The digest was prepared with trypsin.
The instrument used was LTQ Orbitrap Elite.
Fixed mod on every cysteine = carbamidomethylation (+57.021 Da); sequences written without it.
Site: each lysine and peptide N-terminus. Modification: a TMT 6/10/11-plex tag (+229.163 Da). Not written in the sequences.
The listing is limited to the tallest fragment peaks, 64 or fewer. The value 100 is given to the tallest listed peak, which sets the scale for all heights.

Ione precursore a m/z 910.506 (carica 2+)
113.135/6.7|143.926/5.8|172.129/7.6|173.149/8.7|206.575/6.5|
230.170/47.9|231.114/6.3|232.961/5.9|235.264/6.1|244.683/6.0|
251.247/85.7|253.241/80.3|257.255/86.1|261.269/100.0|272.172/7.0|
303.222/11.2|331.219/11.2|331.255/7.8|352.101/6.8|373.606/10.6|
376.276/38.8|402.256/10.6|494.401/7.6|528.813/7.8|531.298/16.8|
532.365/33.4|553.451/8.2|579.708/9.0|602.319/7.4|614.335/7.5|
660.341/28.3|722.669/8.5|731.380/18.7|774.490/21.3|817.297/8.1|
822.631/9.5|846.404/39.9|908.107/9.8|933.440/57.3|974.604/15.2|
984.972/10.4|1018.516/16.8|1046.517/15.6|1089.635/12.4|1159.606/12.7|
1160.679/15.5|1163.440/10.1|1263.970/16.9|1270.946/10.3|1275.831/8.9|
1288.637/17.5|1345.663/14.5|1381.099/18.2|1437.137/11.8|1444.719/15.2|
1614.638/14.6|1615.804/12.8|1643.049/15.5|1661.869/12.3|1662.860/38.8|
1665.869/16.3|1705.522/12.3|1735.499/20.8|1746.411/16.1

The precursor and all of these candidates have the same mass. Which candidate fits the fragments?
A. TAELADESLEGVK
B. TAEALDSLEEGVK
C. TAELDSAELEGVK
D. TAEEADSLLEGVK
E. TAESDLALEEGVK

Candidate D.

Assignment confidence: almost certain
Matched peaks: y(1) (376.276) | y(3) (532.365) | y(5) (774.490) | y(7) (974.604) | y(8) (1089.635) | y(9) (1160.679) | b(1) (331.219) | b(2) (402.256) | b(3) (531.298) | b(4) (660.341) | b(5) (731.380) | b(6) (846.404) | b(7) (933.440) | b(8) (1046.517) | b(9) (1159.606) | b(10) (1288.637) | b(11) (1345.663) | b(12) (1444.719) | a(1) (303.222) | cleaved tag (230.170)